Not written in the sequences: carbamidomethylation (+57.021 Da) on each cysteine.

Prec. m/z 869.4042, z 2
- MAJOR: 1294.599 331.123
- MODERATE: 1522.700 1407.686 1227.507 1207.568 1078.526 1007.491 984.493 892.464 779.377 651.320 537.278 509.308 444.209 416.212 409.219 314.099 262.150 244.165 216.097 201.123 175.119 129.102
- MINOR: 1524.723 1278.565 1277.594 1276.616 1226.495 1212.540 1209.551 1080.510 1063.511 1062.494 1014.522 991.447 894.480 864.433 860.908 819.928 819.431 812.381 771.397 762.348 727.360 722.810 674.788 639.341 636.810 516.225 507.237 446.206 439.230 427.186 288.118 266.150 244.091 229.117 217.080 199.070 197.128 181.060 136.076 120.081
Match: SQDISEADLQNQFSR [almost certain, 99%]
Elemental formula: C71H112N22O29
Calculated mass: 1736.7966 Da
Precursor error: -1.6 ppm
Share of listed intensity explained: 72%
Bonds covered: 13 of 14
Source protein: Nucleolar protein 8 (NOL8, Q76FK4)
Position in protein: 16-30
Species: Homo sapiens
Order not fixed by the main ion series: S1-Q2
Peak labels: imm. F at 120.08, y1 at 175.12, b2-NH3 at 199.07, internal-IS at 201.12, b2 at 216.10, internal-SE at 217.08, internal-DI at 229.12, internal-QD at 244.09, y2 at 262.15, internal-SEA at 288.12, b3-NH3 at 314.10, b3 at 331.12, y3 at 409.22, a4 at 416.21, b4-NH3 at 427.19, b4 at 444.21, y4 at 537.28, y5 at 651.32, y6-NH3 at 762.35, y6 at 779.38, y7 at 892.46, y8 at 1007.49, y9 at 1078.53, y10 at 1207.57, y11 at 1294.60, y12 at 1407.69, y13 at 1522.70

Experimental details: The sample comes from Homo sapiens. Fragmentation method: HCD.